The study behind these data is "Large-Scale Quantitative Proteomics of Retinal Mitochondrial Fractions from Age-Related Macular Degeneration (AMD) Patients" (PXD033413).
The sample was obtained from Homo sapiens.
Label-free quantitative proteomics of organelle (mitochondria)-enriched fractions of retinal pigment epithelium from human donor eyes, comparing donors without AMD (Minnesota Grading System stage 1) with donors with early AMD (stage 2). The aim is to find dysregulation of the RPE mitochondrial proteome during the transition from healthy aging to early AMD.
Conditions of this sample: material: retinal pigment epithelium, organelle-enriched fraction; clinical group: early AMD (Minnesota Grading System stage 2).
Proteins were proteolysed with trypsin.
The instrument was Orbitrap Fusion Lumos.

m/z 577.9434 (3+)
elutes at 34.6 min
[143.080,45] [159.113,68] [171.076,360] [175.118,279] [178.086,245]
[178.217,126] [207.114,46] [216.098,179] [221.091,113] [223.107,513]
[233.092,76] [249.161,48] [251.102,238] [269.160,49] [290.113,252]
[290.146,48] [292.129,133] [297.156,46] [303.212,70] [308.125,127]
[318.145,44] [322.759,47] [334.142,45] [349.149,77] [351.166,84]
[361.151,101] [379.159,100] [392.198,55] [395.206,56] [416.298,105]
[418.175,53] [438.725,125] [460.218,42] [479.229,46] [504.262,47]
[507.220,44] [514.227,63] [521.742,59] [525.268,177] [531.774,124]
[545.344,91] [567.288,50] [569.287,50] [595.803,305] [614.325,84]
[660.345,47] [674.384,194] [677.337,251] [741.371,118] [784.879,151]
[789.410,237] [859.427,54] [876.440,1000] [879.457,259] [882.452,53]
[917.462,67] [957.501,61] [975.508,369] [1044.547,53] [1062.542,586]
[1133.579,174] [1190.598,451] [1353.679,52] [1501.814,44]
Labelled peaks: 175.118 = y1, 216.098 = internal SGA, 221.091 = internal YG, 223.107 = a2, 233.092 = b2-18, 251.102 = b2, 290.113 = b3-18, 292.129 = internal GAY, 303.212 = y2, 308.125 = b3, 349.149 = internal GAYG, 351.166 = a4, 361.151 = b4-18, 379.159 = b4, 395.206 = y6^2, 416.298 = y3, 438.725 = y7^2, 531.774 = y9^2, 545.344 = y4, 567.288 = y10^2, 595.803 = y11^2, 674.384 = y5, 677.337 = y12^2, 741.371 = y14^2, 784.879 = y15^2, 789.410 = y6, 876.440 = y7, 957.501 = y8-18, 975.508 = y8, 1062.542 = y9, 1133.579 = y10, 1190.598 = y11, 1353.679 = y12
Candidate peptides:
1. YSGAYGASVSDEELKR (prob. 0.99)
Formula: C74H114N20O28
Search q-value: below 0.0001
Source protein: MICOS complex subunit MIC19 (CHCHD3, Q9NX63)
Residues: 49-64
Species: Homo sapiens